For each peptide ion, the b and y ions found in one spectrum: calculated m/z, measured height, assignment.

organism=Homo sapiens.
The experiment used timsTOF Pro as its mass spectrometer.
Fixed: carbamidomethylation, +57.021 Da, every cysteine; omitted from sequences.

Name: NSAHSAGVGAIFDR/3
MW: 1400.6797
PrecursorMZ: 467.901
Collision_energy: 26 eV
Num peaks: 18
275.6528 53 y4++
290.1459 48 y2
410.1783 20 b4
437.2143 75 y3
497.2103 47 b5
550.2984 100 y4
565.2911 41 y11++
568.2474 10 b6
621.3355 19 y5
625.2689 89 b7
678.3569 25 y6
724.3373 46 b8
777.4254 46 y7
781.3588 60 b9
834.4468 32 y8
852.3959 65 b10
965.4799 13 b11
992.5160 27 y10

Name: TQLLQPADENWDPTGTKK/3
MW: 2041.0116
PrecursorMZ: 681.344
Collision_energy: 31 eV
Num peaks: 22
230.1135 30 b2
275.2078 29 y2
316.1923 38 y6++
343.1976 48 b3
376.2554 26 y3
433.2769 37 y4
456.2816 28 b4
523.7669 10 y9++
584.3402 14 b5
631.3774 81 y6
645.8017 92 y11++
681.3203 40 y12++
729.8466 100 y13++
746.4043 44 y7
752.4301 29 b7
793.8759 42 y14++
850.4179 58 y15++
867.4570 19 b8
906.9600 38 y16++
932.4836 31 y8
1046.5265 29 y9
1458.6859 8 y13

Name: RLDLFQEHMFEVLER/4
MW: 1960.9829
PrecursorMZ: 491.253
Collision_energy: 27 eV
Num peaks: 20
304.1616 51 y2
385.2194 71 b3
387.2189 33 b6++
417.2456 100 y3
498.3035 32 b4
516.3140 44 y4
520.2696 58 b8++
585.7899 32 b9++
645.3566 12 y5
645.3719 27 b5
659.3165 39 y10++
659.3240 40 b10++
723.8453 39 b11++
773.4305 43 b6
792.4250 26 y6
902.4730 24 b7
903.4482 20 y14++
923.4655 16 y7
1039.5320 16 b8
1060.5244 18 y8

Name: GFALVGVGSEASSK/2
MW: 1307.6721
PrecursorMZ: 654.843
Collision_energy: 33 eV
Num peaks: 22
205.0972 8 b2
234.1448 3 y2
276.1343 42 b3
321.1768 3 y3
389.2183 29 b4
392.2140 6 y4
488.2867 8 b5
521.2566 2 y5
545.3082 4 b6
608.2886 10 y6
644.3766 2 b7
665.3101 37 y7
701.3981 1 b8
764.3785 14 y8
788.4301 1 b9
821.4000 100 y9
917.4727 2 b10
920.4683 38 y10
988.5098 1 b11
1033.5524 3 y11
1075.5419 1 b12
1104.5895 2 y12

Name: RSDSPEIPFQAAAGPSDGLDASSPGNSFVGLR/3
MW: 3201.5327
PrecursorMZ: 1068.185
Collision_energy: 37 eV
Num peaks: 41
345.2245 99 y3
444.2929 62 y4
446.1994 93 b4
473.7589 58 y9++
515.2536 37 b9++
543.2521 59 b5
560.7909 100 y11++
596.3094 80 y12++
614.8015 49 b11++
650.3200 21 b12++
672.2947 34 b6
678.3933 62 y6
685.8386 53 b13++
714.3493 67 b14++
785.3788 77 b7
792.4363 40 y7
806.3917 66 b16++
849.4577 41 y8
863.9052 66 b17++
888.4316 72 y18++
916.9423 40 y19++
946.5105 63 y9
948.9579 48 b19++
952.4609 30 y20++
987.9794 39 y21++
1006.4714 56 b20++
1023.4980 70 y22++
1029.5000 7 b9
1033.5425 18 y10
1041.9900 48 b21++
1085.5060 83 b22++
1087.5272 41 y23++
1120.5746 16 y11
1129.0220 49 b23++
1191.6117 36 y12
1209.5879 58 y25++
1228.5957 49 b11
1306.5966 17 b27++
1306.6385 9 y13
1380.1309 71 b28++
1427.6914 46 b14

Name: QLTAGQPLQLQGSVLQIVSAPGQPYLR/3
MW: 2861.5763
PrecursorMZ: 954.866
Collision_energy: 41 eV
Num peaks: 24
242.1499 100 b2
343.1976 31 b3
414.2347 12 b4
415.7296 68 y7++
471.2562 25 b5
548.3191 13 y4
599.3148 31 b6
664.8697 44 y12++
676.3777 36 y5
696.3675 9 b7
733.3992 30 y6
809.4516 24 b8
814.4620 27 y15++
830.4519 89 y7
901.4890 38 y8
937.5101 39 b9
988.5211 25 y9
1027.5732 19 y19++
1050.5942 13 b10
1087.5895 28 y10
1132.6417 26 y21++
1178.6528 16 b11
1200.6736 27 y11
1328.7321 22 y12

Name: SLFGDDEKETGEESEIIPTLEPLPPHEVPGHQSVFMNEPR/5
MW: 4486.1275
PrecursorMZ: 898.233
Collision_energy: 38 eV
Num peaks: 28
272.1717 32 y2
401.2143 42 y3
490.2369 10 y8++
515.2573 63 y4
520.2402 46 b5
622.7957 36 y10++
646.2977 33 y5
699.8328 45 y12++
719.3044 53 b13++
762.8204 30 b14++
764.3098 31 b7
793.3661 32 y6
827.3417 100 b15++
882.4177 74 y15++
883.8838 23 b16++
930.9442 32 y16++
979.4666 44 y8
979.4705 33 y17++
1021.4473 17 b9
1036.0126 24 y18++
1084.5389 34 y19++
1107.5251 38 y9
1205.6023 23 y21++
1304.6525 34 y23++
1308.5590 20 b12
1398.6583 17 y12
1497.7267 17 y13
1653.6763 13 b15

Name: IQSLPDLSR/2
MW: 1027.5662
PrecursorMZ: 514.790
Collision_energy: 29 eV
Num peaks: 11
242.1499 21 b2
329.1819 14 b3
375.2350 40 y3
442.2660 11 b4
490.2620 13 y4
539.3188 10 b5
587.3148 100 y5
654.3457 9 b6
700.3988 20 y6
787.4308 56 y7
915.4894 18 y8